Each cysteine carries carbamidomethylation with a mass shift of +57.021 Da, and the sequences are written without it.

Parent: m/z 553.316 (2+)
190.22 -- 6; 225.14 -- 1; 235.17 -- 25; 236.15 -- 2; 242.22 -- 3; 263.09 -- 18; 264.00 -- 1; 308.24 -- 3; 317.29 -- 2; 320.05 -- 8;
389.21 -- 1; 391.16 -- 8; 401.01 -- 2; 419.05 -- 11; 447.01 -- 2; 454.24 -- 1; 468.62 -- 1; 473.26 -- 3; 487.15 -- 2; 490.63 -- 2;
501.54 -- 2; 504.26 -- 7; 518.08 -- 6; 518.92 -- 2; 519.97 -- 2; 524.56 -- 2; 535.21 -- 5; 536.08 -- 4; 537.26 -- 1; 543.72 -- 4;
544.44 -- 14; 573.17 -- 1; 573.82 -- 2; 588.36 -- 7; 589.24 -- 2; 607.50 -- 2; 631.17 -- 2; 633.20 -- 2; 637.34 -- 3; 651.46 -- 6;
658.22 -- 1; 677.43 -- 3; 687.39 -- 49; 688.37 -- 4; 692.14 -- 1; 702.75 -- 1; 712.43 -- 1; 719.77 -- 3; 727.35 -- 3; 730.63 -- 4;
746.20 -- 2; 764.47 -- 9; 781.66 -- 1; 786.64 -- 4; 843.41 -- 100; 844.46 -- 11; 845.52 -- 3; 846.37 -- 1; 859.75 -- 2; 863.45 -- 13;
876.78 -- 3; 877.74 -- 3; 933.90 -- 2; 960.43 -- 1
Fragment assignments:
| m/z | ion |
|---|---|
| 473.26 | y4 |
| 588.36 | y5 |
| 687.39 | y6 |
| 843.41 | y8 |
| 263.09 | b2 |
| 320.05 | b3 |
| 419.05 | b4 |
| 518.08 | b5 |
| 235.17 | a2 |
| 391.16 | a4 |
| 544.44 | parent-H2O^2+ |
| 518.92 | b5 isotope |
| 589.24 | y5 isotope |
| 688.37 | y6 isotope |
| 844.46 | y8 isotope |
Proposed sequence: YVGVVDLVNK, very strong
Formula: C51H84N12O15; Theoretical neutral mass: 1104.6179 Da; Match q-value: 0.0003; Neutral mass: 1104.617 Da

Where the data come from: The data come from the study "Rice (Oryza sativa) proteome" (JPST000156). In terms of species, the sample is from Oryza sativa. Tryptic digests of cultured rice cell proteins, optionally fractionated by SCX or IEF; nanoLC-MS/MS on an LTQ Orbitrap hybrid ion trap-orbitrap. The sample: material: undifferentiated cultured cells; extract: tryptic digest. Digest: trypsin. Instrument: LTQ Orbitrap. The fragment scans are low resolution (about ±0.5 m/z).